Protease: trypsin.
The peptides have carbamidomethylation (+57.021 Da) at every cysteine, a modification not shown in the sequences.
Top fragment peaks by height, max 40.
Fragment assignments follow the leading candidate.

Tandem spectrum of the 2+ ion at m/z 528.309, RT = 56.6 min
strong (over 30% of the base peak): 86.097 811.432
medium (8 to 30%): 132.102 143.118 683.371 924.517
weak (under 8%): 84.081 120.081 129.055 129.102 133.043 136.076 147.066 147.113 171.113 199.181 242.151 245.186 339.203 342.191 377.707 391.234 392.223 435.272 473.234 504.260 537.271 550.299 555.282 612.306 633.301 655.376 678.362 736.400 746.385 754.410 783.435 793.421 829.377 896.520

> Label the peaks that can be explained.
[(132.102, "y1"), (245.186, "y2"), (473.234, "b5"), (683.371, "b7"), (342.191, "b7^2"), (754.410, "b8"), (377.707, "b8^2"), (811.432, "b9"), (924.517, "b10"), (736.400, "b8-18"), (793.421, "b9-18"), (655.376, "a7"), (783.435, "a9"), (896.520, "a10"), (143.118, "int GI-28"), (171.113, "int GI"), (242.151, "int LAG"), (339.203, "int GPLA"), (84.081, "Imm-K-17"), (86.097, "Imm-L/I")]

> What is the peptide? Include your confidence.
{"KASEGPLAGIL": "confident, 99%"}

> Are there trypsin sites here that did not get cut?
Cleavage did not occur after K1; the total is 1.

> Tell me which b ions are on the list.
b5, b7, b8, b9 and b10.

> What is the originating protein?
Glyceraldehyde-3-phosphate dehydrogenase (GPD, Q8WZN0), residues 263 to 273.

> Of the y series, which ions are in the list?
y1 and y2.